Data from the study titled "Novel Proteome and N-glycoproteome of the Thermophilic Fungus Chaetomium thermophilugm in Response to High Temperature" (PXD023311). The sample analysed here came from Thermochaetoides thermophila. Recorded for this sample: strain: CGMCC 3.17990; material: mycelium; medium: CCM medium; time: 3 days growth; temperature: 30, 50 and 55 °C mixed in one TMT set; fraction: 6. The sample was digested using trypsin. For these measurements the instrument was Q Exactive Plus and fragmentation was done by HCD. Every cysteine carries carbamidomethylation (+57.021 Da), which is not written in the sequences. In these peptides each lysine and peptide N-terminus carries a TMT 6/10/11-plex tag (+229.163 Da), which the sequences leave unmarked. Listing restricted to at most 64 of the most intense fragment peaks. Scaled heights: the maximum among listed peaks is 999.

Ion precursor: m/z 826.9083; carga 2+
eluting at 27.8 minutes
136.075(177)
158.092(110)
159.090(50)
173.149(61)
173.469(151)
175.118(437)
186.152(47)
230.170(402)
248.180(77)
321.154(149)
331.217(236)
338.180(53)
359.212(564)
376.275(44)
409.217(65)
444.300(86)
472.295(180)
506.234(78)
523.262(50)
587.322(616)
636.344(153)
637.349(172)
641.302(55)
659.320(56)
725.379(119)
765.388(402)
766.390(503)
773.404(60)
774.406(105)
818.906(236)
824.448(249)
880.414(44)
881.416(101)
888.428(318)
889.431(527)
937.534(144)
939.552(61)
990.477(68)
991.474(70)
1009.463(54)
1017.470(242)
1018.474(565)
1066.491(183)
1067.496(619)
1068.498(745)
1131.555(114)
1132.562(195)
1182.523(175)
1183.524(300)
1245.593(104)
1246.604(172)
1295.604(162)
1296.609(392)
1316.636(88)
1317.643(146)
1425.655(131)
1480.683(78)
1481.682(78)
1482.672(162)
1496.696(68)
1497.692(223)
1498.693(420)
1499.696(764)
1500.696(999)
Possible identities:
1. EIDWDEINAYR (prob. 0.99)
Monoisotopic mass: 1651.8045 Da; Cleavages seen: 10 of 10
Assignments: immonium Y (136.075); y(1)-17 (158.092); immonium W (159.090); y(1) (175.118); tag ion (230.170); y(2)-17 (321.154); a(1) (331.217); y(2) (338.180); b(1) (359.212); y(3) (409.217); a(2) (444.300); b(2) (472.295); y(4)-17 (506.234); y(4) (523.262); b(3) (587.322); y(5) (636.344); y(6) (765.388); b(4) (773.404); y(7) (880.414); b(5) (888.428); b(6) (1017.470); y(8) (1066.491)